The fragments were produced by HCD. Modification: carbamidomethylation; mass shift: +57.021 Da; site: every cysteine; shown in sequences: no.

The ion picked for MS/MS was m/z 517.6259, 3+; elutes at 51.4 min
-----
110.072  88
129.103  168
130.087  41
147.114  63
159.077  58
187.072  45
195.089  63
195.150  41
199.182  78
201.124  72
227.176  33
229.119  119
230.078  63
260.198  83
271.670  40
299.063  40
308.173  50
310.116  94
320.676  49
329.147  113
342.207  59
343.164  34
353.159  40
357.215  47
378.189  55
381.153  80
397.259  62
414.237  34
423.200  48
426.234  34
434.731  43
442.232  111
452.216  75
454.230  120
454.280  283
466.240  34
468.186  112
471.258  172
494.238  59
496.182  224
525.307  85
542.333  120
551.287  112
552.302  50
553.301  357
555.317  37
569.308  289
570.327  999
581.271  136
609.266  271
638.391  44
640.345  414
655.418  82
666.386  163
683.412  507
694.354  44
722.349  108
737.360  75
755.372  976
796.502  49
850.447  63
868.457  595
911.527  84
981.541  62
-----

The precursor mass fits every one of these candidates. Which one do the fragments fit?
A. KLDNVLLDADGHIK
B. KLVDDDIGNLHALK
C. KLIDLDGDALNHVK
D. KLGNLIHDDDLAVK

A, that is, KLDNVLLDADGHIK.

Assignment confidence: high, 99%
What each peak is:
ion	m/z
b5	570.327
y7	755.372
y8	868.457
b6	683.412
y6	640.345
b5-NH3	553.301
y5	569.308
y4	454.280
b4	471.258
y1-H2O	129.103
b6-NH3	666.386
b4-NH3	454.230
a5	542.333
internal LD	229.119
internal DNV	329.147
internal LDNV	442.232
internal DGH	310.116
immonium H	110.072
b8	911.527
y2	260.198
a6	655.418
internal ADGH	381.153
internal LL-CO	199.182
y7-H2O	737.360
internal LD-CO	201.124
y1	147.114
internal DN	230.078
y8-H2O	850.447
internal GH	195.089
y3	397.259
y9	981.541
b6(2+)	342.207
internal DA-CO	159.077
y7(2+)	378.189
internal GHI	308.173
b7	796.502
y6(2+)	320.676
internal DGHI	423.200
b3	357.215
internal DA	187.072
y8(2+)	434.731
y1-NH3	130.087
internal LDN	343.164
internal LL	227.176